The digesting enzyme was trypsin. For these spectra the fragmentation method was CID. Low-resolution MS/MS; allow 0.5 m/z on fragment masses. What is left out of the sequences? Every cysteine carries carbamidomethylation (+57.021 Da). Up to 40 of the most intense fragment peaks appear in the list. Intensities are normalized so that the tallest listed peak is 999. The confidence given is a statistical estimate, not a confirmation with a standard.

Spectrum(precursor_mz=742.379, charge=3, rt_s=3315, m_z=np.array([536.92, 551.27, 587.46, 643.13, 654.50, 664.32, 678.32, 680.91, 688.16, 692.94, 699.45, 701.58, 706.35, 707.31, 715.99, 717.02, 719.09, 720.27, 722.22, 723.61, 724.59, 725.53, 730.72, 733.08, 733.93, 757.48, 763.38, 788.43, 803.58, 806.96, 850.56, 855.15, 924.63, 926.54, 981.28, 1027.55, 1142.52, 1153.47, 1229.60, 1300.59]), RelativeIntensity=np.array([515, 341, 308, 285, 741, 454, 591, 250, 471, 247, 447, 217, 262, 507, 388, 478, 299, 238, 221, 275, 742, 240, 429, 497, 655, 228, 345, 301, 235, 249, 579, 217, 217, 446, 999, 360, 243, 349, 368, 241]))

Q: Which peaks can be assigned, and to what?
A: 788.43 is y8, 536.92 is y10^2+, 643.13 is y12^2+, 707.31 is y13^2+, 757.48 is y14^2+, 806.96 is y15^2+, 850.56 is y16^2+, 981.28 is y19^2+, 654.50 is y19^3+, 688.16 is y20^3+, 1153.47 is b11, 1300.59 is b12, 719.09 is b13^2+

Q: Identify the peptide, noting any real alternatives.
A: YTGGFSVTKPDFHASAILADK - 0.99